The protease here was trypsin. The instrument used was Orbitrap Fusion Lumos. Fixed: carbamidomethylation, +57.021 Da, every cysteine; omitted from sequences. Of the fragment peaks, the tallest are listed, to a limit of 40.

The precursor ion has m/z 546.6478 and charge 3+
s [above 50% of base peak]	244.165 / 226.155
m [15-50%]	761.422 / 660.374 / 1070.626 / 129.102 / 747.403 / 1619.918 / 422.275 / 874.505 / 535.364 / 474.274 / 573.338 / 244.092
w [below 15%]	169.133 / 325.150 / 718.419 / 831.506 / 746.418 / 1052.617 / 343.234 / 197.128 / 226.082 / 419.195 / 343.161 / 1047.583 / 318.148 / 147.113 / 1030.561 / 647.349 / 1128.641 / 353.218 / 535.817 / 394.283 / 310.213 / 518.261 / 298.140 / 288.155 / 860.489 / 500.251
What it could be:
1. QDVPKPVLTSVMVPK (confidence 0.99)
PTMs: none
Molecular formula: C74H128N18O21S
Precursor error: -0.4 ppm
Cleavages seen: 11 of 14
Explained peaks:
- y1-H2O, 129.102
- y1, 147.113
- int(VP-CO), 169.133
- int(VP), 197.128
- b2-H2O, 226.082
- y2-H2O, 226.155
- b2, 244.092
- y2, 244.165
- int(TSV), 288.155
- int(PVL), 310.213
- int(SVM), 318.148
- b3-H2O, 325.150
- b3, 343.161
- y3, 343.234
- int(TSVM), 419.195
- int(VPKP), 422.275
- y4, 474.274
- y10^2+, 535.817
- y5, 573.338
- b6-H2O, 647.349
- y6, 660.374
- b14^2+, 746.418
- b7-NH3, 747.403
- y7, 761.422
- b8-NH3, 860.489
- y8, 874.505
- b10-H2O, 1047.583
- y10-H2O, 1052.617
- y10, 1070.626